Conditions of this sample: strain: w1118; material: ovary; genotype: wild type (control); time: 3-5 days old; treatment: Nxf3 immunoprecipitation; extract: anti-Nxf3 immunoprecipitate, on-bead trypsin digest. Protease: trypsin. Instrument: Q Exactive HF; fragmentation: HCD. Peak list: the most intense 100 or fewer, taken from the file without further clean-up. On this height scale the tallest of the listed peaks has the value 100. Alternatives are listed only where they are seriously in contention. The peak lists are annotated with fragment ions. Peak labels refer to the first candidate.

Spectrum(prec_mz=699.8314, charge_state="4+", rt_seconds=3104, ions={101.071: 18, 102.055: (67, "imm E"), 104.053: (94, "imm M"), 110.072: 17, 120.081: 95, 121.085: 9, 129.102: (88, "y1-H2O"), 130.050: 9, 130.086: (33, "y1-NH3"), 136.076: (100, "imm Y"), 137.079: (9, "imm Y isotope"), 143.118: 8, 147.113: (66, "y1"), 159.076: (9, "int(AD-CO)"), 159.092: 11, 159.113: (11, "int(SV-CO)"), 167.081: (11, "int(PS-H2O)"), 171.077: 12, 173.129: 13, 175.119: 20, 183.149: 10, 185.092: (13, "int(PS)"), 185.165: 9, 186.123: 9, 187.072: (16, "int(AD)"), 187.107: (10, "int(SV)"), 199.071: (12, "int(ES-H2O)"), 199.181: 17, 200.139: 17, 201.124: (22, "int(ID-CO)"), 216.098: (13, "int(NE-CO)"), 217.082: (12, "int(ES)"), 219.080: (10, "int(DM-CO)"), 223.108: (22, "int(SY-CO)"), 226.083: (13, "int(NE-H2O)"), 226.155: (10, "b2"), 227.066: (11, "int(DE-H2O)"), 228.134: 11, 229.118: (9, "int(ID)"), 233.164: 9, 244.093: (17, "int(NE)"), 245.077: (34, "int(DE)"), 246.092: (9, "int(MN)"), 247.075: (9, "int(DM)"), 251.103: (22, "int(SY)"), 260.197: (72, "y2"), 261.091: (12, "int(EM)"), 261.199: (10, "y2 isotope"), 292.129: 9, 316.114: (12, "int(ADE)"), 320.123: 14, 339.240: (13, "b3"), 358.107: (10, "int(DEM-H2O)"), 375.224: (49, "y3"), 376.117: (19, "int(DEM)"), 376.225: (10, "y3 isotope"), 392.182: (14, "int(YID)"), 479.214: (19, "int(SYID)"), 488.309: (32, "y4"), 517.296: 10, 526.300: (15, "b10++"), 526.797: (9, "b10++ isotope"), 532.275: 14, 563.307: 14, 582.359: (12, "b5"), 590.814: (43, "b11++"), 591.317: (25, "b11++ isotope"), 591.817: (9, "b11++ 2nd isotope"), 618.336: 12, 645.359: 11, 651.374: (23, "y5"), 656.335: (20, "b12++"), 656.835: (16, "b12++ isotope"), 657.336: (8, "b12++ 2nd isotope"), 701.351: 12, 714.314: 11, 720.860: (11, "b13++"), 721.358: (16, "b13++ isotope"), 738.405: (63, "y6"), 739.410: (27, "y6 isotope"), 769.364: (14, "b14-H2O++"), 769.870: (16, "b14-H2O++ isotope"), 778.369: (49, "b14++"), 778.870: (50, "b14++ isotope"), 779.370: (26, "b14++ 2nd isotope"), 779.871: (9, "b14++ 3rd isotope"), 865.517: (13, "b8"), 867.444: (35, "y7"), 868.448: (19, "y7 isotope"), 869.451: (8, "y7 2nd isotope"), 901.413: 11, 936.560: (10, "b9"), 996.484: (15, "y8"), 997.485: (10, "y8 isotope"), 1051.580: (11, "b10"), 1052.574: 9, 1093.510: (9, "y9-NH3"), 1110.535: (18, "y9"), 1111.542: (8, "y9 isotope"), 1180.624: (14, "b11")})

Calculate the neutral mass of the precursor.
2795.296 Da = 4 × (m/z − 1.00728).

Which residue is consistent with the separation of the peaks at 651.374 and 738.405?
Difference 87.031, in line with serine (S) (residue mass 87.032).

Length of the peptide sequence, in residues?
The peptide has 24 residues.

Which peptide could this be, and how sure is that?
* KPLKDPSVADEMEDMNEESYIDIK 99%

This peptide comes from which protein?
LD25668p (east-RB, D0Z755), residues 953 to 976 (other genes whose proteins hold it: 1).

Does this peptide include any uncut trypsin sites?
It contains 1, located after K4.

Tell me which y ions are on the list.
y1, y2, y3, y4, y5, y6, y7, y8 and y9.

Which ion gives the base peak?
Peak m/z 136.076 -> imm Y: the immonium ion of tyrosine.